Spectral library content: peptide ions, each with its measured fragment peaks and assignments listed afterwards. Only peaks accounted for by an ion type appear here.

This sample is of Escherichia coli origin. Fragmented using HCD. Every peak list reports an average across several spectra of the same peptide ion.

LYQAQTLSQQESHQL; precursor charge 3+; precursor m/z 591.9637
136.076, int 1.000 <imm Y>
249.160, int 0.379 <a2>
292.129, int 0.322 <internal-YQ>
405.214, int 0.192 <b3>
956.443, int 0.185 <y8>
397.219, int 0.161 <y3>
613.294, int 0.151 <y5>
484.251, int 0.150 <y4>
216.098, int 0.143 <internal-SQ>
724.326, int 0.140 <y6-NH3>
277.155, int 0.129 <b2>
225.098, int 0.123 <internal-SH>
705.356, int 0.119 <b6>
242.150, int 0.116 <y2-H2O>
476.251, int 0.113 <b4>
187.144, int 0.109 <internal-TL-CO>
741.353, int 0.101 <y6>
687.345, int 0.099 <b6-H2O>
215.139, int 0.086 <internal-TL>
723.343, int 0.084 <y6-H2O>
243.134, int 0.083 <y2-NH3>
Certainty: near certain